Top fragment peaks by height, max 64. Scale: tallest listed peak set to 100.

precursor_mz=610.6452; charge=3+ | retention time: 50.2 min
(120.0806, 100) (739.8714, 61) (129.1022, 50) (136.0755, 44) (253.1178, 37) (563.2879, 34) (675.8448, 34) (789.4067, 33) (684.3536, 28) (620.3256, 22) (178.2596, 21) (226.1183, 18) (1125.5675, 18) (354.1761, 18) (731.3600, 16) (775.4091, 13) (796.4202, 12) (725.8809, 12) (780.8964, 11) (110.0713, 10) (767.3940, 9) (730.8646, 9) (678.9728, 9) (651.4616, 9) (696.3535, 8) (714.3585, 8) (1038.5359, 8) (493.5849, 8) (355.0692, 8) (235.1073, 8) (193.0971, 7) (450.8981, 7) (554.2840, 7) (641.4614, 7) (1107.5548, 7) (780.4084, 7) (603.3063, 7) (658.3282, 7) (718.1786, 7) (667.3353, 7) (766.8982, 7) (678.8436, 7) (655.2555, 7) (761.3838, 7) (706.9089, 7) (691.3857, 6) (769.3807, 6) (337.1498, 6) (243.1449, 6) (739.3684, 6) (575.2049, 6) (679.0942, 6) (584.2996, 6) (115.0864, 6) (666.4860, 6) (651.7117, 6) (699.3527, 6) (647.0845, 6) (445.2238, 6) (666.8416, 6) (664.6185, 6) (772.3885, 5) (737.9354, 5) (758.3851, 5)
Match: KIRAYYENSPQQVFS (prob. 0.90)
Modifications: none; Formula: C83H124N22O25; Theoretical neutral mass: 1828.9108 Da; Mass error: +1.6 ppm; From protein: Complement C3 (C3, P01024); Position in protein: 205-219; Organism: Homo sapiens; Stretches of unproven order: K1-N8, P10-Q11, F14-S15
Fragment matches:
(120.0806, 100)(Imm-F) (739.8714, 61)(b12++) (129.1022, 50)(unassigned) (136.0755, 44)(Imm-Y) (253.1178, 37)(y2) (563.2879, 34)(b9++) (675.8448, 34)(b11++) (789.4067, 33)(b13++) (684.3536, 28)(unassigned) (620.3256, 22)(unassigned) (178.2596, 21)(unassigned) (226.1183, 18)(PQ internal) (1125.5675, 18)(b9) (354.1761, 18)(PQQ internal) (731.3600, 16)(b12-NH3++) (775.4091, 13)(unassigned) (796.4202, 12)(unassigned) (725.8809, 12)(unassigned) (780.8964, 11)(b13-NH3++) (110.0713, 10)(unassigned) (767.3940, 9)(unassigned) (730.8646, 9)(b12-H2O++) (678.9728, 9)(unassigned) (651.4616, 9)(unassigned) (696.3535, 8)(unassigned) (714.3585, 8)(unassigned) (1038.5359, 8)(b8) (493.5849, 8)(unassigned) (355.0692, 8)(unassigned) (235.1073, 8)(y2-H2O) (193.0971, 7)(unassigned) (450.8981, 7)(unassigned) (554.2840, 7)(b9-H2O++) (641.4614, 7)(unassigned) (1107.5548, 7)(b9-H2O) (780.4084, 7)(b13-H2O++) (603.3063, 7)(b10-NH3++) (658.3282, 7)(unassigned) (718.1786, 7)(unassigned) (667.3353, 7)(b11-NH3++) (766.8982, 7)(unassigned) (678.8436, 7)(unassigned) (655.2555, 7)(unassigned) (761.3838, 7)(unassigned) (706.9089, 7)(unassigned) (691.3857, 6)(unassigned) (769.3807, 6)(unassigned) (337.1498, 6)(unassigned) (243.1449, 6)(unassigned) (739.3684, 6)(unassigned) (575.2049, 6)(unassigned) (679.0942, 6)(unassigned) (584.2996, 6)(unassigned) (115.0864, 6)(unassigned) (666.4860, 6)(unassigned) (651.7117, 6)(unassigned) (699.3527, 6)(unassigned) (647.0845, 6)(unassigned) (445.2238, 6)(unassigned) (666.8416, 6)(b11-H2O++) (664.6185, 6)(unassigned) (772.3885, 5)(unassigned) (737.9354, 5)(unassigned) (758.3851, 5)(unassigned)

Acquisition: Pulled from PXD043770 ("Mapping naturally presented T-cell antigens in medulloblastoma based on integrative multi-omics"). The material is from Homo sapiens. Conditions of this sample: material: brain tumor tissue; clinical group: medulloblastoma; extract: HLA class II immunoprecipitation (Tü39 and L243). The peptides were analyzed without enzymatic digestion. Which instrument and fragmentation? Orbitrap Fusion Lumos and HCD.